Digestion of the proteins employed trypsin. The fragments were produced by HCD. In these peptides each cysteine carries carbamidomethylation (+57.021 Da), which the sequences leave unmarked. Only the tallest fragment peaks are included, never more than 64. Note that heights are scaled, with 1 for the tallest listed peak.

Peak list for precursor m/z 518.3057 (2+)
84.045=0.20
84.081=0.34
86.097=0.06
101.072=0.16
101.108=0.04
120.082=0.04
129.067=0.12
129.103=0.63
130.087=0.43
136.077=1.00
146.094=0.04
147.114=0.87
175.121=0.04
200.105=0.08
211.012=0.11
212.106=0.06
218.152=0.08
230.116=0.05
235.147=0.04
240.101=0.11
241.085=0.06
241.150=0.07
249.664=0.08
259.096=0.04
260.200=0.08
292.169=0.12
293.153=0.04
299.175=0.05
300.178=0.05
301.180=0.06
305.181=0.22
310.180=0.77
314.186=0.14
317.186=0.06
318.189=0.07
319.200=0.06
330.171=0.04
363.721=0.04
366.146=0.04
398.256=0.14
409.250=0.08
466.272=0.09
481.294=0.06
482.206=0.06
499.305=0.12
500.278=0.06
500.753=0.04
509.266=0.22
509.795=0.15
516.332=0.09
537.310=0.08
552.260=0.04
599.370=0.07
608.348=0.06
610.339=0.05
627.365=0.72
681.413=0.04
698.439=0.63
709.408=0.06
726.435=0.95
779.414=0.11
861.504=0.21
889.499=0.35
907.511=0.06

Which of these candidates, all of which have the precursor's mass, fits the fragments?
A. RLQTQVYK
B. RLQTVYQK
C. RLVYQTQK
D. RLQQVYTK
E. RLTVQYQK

It is A, RLQTQVYK.

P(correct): 0.99
Matched peaks:
- imm. Q-NH3, 84.045
- imm. K-NH3, 84.081
- imm. L/I, 86.097
- imm. Q, 101.072
- imm. K, 101.108
- y1-H2O, 129.103
- y1-NH3, 130.087
- imm. Y, 136.077
- y1, 147.114
- internal QT-H2O, 212.106
- internal QT, 230.116
- b4-H2O^2, 241.150
- y2-H2O, 292.169
- y2-NH3, 293.153
- b5-H2O^2, 305.181
- y2, 310.180
- b5^2, 314.186
- b6^2, 363.721
- b3, 398.256
- y3, 409.250
- b4-H2O, 481.294
- b4, 499.305
- parent-NH3^2, 509.795
- y4, 537.310
- a5, 599.370
- b5-NH3, 610.339
- b5, 627.365
- a6, 698.439
- b6-NH3, 709.408
- b6, 726.435
- a7, 861.504
- b7, 889.499